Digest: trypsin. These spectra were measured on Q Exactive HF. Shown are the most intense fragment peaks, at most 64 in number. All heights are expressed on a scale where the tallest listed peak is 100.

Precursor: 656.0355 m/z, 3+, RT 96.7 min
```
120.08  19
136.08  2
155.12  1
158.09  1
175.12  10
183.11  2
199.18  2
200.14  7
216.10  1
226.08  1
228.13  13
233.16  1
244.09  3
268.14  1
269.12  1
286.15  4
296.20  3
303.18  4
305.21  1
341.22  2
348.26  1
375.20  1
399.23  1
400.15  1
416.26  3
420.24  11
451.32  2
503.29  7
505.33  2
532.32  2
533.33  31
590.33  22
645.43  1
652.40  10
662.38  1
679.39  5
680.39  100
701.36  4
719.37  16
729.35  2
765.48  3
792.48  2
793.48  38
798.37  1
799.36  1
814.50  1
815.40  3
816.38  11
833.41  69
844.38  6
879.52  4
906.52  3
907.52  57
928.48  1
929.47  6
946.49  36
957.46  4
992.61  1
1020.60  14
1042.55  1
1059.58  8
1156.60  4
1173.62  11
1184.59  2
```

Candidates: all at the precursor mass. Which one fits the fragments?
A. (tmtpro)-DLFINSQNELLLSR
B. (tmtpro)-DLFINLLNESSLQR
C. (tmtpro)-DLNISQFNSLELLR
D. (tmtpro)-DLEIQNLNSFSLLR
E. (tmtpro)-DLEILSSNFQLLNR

B = (tmtpro)-DLFINLLNESSLQR.

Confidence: secure, 99%
Peak assignments: y(1) 175.12, y(2) 303.18, y(3) 416.26, y(4) 503.29, y(5) 590.33, y(6) 719.37, y(7) 833.41, y(8) 946.49, y(9) 1059.58, y(10) 1173.62, b(1) 420.24, b(2) 533.33, b(3) 680.39, b(4) 793.48, b(5) 907.52, b(6) 1020.60, y(1)-NH3 158.09, y(2)-NH3 286.15, y(3)-NH3 399.23, y(6)-H2O 701.36, y(7)-H2O 815.40, y(7)-NH3 816.38, y(8)-H2O 928.48, y(8)-NH3 929.47, y(9)-NH3 1042.55, y(10)-NH3 1156.60, b(3)-H2O 662.38, a(2) 505.33, a(3) 652.40, a(4) 765.48, a(5) 879.52, a(6) 992.61, int IN-CO 200.14, int NE-CO 216.10, int NE-H2O 226.08, int IN 228.13, int NE 244.09, int INL 341.22, int FIN 375.20, imm(F) 120.08, cleaved tag 305.21